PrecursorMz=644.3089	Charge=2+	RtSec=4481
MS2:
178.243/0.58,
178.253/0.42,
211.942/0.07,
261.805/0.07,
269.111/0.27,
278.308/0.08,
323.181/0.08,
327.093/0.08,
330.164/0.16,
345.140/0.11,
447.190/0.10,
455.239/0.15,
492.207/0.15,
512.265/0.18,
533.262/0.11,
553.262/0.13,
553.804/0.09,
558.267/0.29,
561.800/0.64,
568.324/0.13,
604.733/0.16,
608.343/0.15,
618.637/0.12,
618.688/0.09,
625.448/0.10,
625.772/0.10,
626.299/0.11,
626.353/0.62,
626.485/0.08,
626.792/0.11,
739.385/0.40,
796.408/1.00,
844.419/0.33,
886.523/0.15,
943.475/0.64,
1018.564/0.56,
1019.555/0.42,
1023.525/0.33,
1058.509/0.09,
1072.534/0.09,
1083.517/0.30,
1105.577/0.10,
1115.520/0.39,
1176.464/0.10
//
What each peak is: 796.408 is y7; 943.475 is y8; 739.385 is y6; 1115.520 is y10; 1083.517 is b11; 558.267 is y10++; 492.207 is b5; 455.239 is y3; 568.324 is y4; 533.262 is b11-H2O++; 345.140 is b4; 1058.509 is y9
Possible identities: {"ATGDFGGNLHIW": "99%"}
Modified residues: none
Elemental formula: C59H82N16O17
Calculated monoisotopic mass: 1286.6044 Da
Precursor error: -0.9 ppm
Explained intensity: 36%
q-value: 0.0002
Species: Homo sapiens
Order not shown by the fragments: A1-T2, G7-N8, H10-I11

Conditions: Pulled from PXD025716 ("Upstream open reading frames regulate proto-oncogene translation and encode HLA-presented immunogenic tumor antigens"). The material is from Homo sapiens. These peptides were analyzed without prior protease digestion. Method used for fragmentation: CID.